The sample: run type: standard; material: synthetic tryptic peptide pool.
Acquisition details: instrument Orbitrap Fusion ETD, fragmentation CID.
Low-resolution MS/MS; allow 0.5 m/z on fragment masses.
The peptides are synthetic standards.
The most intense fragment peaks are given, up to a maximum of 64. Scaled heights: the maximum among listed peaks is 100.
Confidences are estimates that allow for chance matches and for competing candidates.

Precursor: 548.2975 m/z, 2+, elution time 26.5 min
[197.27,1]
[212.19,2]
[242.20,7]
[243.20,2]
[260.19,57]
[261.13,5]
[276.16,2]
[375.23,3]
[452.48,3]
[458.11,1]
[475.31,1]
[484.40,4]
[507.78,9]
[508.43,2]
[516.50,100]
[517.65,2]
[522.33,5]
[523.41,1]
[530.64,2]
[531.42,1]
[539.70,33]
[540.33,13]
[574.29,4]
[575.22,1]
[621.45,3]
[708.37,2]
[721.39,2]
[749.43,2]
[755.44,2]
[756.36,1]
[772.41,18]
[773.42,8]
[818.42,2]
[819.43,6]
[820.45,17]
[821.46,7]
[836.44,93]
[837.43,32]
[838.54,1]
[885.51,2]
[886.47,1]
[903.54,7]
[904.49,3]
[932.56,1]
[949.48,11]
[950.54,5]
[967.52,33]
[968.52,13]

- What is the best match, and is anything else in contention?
  KM[Oxidation]AQVFDLK
Probability correct: 99%

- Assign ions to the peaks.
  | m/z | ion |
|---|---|
| 242.20 | y2-H2O |
| 260.19 | y2 |
| 276.16 | b2 |
| 375.23 | y3 |
| 484.40 | y8(2+) |
| 522.33 | y4 |
| 523.41 | y4 isotope |
| 539.70 | parent-H2O(2+) |
| 574.29 | b5 |
| 575.22 | b5 isotope |
| 621.45 | y5 |
| 721.39 | b6 |
| 749.43 | y6 |
| 818.42 | b7-H2O |
| 819.43 | b7-NH3 |
| 820.45 | y7 |
| 821.46 | y7 isotope |
| 836.44 | b7 |
| 837.43 | b7 isotope |
| 949.48 | b8 |
| 967.52 | y8 |
| 968.52 | y8 isotope |

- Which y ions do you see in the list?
  y2, y3, y4, y5, y6, y7 and y8.